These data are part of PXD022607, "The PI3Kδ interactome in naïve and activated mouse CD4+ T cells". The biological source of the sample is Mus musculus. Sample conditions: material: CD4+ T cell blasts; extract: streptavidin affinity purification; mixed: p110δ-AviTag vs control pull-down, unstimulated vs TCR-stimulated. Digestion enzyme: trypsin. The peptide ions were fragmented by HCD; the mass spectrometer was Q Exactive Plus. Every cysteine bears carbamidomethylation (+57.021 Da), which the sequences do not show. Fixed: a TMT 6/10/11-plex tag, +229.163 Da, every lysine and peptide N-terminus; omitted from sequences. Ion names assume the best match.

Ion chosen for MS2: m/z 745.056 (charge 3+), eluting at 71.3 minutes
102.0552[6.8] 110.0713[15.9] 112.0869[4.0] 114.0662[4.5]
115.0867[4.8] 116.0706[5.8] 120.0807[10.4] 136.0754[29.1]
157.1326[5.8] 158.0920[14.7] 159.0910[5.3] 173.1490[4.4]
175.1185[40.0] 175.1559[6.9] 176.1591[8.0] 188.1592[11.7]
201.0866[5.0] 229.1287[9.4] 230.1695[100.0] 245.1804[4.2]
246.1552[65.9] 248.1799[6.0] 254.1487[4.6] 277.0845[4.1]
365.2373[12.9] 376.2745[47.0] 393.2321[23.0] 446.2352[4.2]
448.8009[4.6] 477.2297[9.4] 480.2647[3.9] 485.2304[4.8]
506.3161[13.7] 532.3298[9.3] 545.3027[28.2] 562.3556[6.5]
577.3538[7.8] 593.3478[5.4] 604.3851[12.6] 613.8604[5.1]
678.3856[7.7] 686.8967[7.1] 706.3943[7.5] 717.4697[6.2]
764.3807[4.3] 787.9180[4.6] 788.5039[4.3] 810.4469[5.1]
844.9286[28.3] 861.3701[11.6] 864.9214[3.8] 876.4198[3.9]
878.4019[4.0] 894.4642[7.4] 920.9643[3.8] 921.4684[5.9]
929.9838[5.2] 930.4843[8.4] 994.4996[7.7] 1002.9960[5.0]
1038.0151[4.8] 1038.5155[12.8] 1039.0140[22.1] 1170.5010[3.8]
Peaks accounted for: 175.1185 = y1, 246.1552 = y2, 446.2352 = y4, 545.3027 = y5, 878.4019 = y7, 1170.5010 = y9, 764.3807 = y10^2, 920.9643 = y13^2, 393.2321 = b1, 506.3161 = b2, 577.3538 = b3, 706.3943 = b4, 532.3298 = b5^2, 613.8604 = b6^2, 678.3856 = b7^2, 844.9286 = b9^2, 894.4642 = b10^2, 929.9838 = b11^2, 994.4996 = b12^2, 158.0920 = y1-NH3, 229.1287 = y2-NH3, 861.3701 = y7-NH3, 921.4684 = b11-NH3^2, 365.2373 = a1, 201.0866 = internal AE, 102.0552 = E immonium, 112.0869 = R-NH3 immonium, 136.0754 = Y immonium, 159.0910 = W immonium, 230.1695 = whole tag, 930.4843 = b11^2 iso1
ID: YLAEKYEW[Dioxidation]DVAEAR
Est. probability: 90%
Runners-up: nothing close
PTMs: dioxidation on W8
Molecular formula: C96[13C]8H155N21[15N]2O31
Calculated mass: 2232.1468 Da
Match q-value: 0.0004
Protein match: Elongation factor 2 (Eef2, P58252)
Location: 634-647
Neutral mass: 2232.146 Da
Order taken from the database: W8-D9